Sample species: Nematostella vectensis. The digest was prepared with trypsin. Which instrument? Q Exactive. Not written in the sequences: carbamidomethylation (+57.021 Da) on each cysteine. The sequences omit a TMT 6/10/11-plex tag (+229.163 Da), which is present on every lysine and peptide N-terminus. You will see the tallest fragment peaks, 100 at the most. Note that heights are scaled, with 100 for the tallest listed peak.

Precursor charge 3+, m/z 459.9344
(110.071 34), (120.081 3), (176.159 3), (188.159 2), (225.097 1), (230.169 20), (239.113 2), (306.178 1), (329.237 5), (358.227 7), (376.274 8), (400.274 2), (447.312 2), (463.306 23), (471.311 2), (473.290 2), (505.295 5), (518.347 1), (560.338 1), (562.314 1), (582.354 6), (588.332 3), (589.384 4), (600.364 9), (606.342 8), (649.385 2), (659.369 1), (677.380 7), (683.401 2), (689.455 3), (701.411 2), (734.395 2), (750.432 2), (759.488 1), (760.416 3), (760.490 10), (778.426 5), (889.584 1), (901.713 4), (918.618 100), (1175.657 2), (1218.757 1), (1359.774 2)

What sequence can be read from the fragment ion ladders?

The precursor appears at m/z 459.9344 with charge 3+; its neutral mass is 1376.781 Da.

y series, read from the C-terminus, beginning at water plus a proton (19.018):
y1 376.274: +357.256 = K(+229.16)
y2 463.306: +87.032 = S
y3 600.364: +137.058 = H
y4 701.411: +101.047 = T
Intact peptide (MH+) less the final y ion: 676.38 = a stretch of undetermined residues

From the N-terminus, the b series, with one proton (1.007) as its origin:
b1 358.227: +357.220 = Q with the terminal +229.16
b2 505.295: +147.068 = F
b3 606.342: +101.047 = T
b4 677.380: +71.038 = A
b5 778.426: +101.046 = T
Interval from the last b ion to the full peptide (MH+ less H2O): 581.35 = a stretch of undetermined residues

Spectrum assigned to QFTATHSK (calc. 1376.782 Da).

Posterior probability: 99%
Assigned peaks:
immonium H 110.071
immonium F 120.081
internal-HS 225.097
intact tag 230.169
internal-TH 239.113
b1 358.227
y1 376.274
y2 463.306
b2 505.295
y3-18 582.354
b3-18 588.332
y3 600.364
b3 606.342
a4 649.385
b4-18 659.369
b4 677.380
y4-18 683.401
y4 701.411
a5 750.432
b5-18 760.416
b5 778.426